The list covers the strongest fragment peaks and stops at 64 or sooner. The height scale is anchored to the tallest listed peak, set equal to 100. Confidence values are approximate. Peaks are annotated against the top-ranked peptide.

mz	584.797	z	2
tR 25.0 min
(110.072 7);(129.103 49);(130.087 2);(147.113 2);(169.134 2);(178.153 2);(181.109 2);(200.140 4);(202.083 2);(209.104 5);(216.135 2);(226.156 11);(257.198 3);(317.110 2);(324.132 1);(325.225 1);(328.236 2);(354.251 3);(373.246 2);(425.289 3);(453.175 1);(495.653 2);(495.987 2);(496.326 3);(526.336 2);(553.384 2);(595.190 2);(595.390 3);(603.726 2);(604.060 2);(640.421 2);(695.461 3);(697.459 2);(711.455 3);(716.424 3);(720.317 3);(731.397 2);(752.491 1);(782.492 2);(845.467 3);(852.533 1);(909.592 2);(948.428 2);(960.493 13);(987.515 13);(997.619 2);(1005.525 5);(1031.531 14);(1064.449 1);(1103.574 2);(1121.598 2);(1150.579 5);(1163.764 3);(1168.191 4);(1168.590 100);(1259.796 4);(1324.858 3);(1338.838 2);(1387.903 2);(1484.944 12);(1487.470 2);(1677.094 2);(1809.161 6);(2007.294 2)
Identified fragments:
p 1168.590
y8 1031.531
y7 960.493
b8 987.515
imm H 110.072
b2 209.104
y6 845.467
y5 716.424
a2 181.109
b4 453.175
b3 324.132
ID: HADEHRLKY
ID confidence: 99%
Mods: none | Elemental formula: C51H77N17O15 | Monoisotopic mass: 1167.5785 Da | Matched intensity: 46% | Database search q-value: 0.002 | Order not shown by the fragments: H5-K8

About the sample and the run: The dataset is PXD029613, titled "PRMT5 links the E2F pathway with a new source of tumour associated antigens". The sample is from Homo sapiens. The sample: strain: HCT116; material: colon cancer cells. The peptides were measured without protease digestion. Spectra from Orbitrap Fusion Lumos.